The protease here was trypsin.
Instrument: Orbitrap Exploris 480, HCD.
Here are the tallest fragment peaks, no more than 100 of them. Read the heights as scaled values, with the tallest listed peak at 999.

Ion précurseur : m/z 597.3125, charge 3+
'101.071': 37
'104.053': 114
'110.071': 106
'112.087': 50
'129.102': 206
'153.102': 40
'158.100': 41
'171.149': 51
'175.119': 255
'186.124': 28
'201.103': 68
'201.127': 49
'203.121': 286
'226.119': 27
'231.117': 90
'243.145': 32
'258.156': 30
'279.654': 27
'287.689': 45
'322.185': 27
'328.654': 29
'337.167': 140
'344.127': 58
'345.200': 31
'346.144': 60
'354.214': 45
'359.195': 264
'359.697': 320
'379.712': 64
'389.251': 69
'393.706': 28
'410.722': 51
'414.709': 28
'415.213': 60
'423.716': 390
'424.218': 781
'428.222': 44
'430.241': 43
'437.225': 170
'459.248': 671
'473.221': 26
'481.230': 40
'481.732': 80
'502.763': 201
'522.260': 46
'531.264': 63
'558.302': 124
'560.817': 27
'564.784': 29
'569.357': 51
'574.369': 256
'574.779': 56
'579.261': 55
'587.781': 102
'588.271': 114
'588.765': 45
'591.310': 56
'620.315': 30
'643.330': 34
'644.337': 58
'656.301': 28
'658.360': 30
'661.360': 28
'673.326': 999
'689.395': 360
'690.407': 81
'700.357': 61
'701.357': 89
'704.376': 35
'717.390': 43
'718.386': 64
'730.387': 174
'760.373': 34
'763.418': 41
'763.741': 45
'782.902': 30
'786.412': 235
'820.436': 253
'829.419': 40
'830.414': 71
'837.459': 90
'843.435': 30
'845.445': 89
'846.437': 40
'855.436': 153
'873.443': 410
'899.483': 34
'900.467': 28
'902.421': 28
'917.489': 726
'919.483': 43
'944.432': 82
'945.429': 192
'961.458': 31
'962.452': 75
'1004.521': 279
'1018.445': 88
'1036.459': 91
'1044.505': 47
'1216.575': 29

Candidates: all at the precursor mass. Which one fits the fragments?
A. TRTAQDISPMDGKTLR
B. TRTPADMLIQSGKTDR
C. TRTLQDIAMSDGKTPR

TRTAQDISPMDGKTLR, labeled A. In terms of matched b and y ions, the counts are 23 for A, 2 for B and 4 for C.

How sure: almost certain, 99%
Explained peaks:
| m/z | ion |
|---|---|
| 101.071 | Q immonium |
| 104.053 | M immonium |
| 112.087 | R-17 immonium |
| 175.119 | y1 |
| 186.124 | y3-18^2 |
| 258.156 | b2 |
| 279.654 | b5^2 |
| 287.689 | y5^2 |
| 328.654 | b6-17^2 |
| 337.167 | b6^2 |
| 344.127 | int. PMD |
| 345.200 | y6^2 |
| 389.251 | y3 |
| 393.706 | b7^2 |
| 410.722 | y7^2 |
| 428.222 | b8-18^2 |
| 430.241 | b4 |
| 437.225 | b8^2 |
| 459.248 | y8^2 |
| 502.763 | y9^2 |
| 558.302 | b5 |
| 574.369 | y5 |
| 591.310 | prec-18^3 |
| 656.301 | b6-17 |
| 673.326 | b6 |
| 689.395 | y6 |
| 786.412 | b7 |
| 820.436 | y7 |
| 845.445 | a8 |
| 855.436 | b8-18 |
| 873.443 | b8 |
| 899.483 | y8-18 |
| 900.467 | y8-17 |
| 917.489 | y8 |
| 1004.521 | y9 |
| 1216.575 | b11 |